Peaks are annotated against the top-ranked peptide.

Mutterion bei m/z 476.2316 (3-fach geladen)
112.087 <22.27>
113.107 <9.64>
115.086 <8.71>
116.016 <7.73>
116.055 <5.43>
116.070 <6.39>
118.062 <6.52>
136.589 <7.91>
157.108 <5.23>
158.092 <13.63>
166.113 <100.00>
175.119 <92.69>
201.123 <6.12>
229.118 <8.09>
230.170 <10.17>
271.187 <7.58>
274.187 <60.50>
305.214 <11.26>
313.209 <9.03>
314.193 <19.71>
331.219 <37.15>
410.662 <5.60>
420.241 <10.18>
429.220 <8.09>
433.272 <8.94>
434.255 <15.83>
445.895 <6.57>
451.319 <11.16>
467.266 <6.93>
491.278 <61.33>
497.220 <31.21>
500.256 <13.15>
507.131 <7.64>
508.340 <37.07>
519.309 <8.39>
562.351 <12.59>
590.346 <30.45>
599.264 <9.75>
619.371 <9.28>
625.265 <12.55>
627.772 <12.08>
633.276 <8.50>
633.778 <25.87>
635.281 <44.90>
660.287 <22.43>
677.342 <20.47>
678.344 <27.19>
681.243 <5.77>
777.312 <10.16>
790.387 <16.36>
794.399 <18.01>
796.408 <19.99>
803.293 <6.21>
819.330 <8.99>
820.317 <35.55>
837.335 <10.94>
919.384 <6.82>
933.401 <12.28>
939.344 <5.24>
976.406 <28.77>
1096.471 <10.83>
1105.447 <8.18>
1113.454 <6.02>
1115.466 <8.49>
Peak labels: y1 (175.119), y2 (331.219), y2++ (166.113), y8++ (497.220), b1 (434.255), b2 (491.278), b3 (590.346), b7 (1096.471), y1-H2O (157.108), y1-NH3 (158.092), y2-H2O (313.209), y2-NH3 (314.193), y3-NH3 (429.220), y4-NH3 (500.256), y5-NH3 (660.287), y6-H2O (819.330), y6-NH3 (820.317), y6-NH3++ (410.662), y7-NH3 (919.384), y8-NH3 (976.406), a3 (562.351), internal-C[Carbamidomethyl]C[Carbamidomethyl]AD (507.131), imm. R-NH3 (112.087), tag ion (305.214)
Leading candidate: [TMTpro]-Q[Deamidated]GVC[Carbamidomethyl]C[Carbamidomethyl]ADRR, near certain, 99%
Formula: C49[13C]7H96N18[15N]2O19S2
Mass error: -3.4 ppm
Share of listed intensity explained: 53%
Protein match: Progranulin (GRN, P28799)
Precursor neutral mass: 1425.673 Da
Order taken from the database: C4-D7

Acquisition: The specimen is from Homo sapiens. Protein cleavage by trypsin. Setup: Orbitrap Exploris 480, HCD.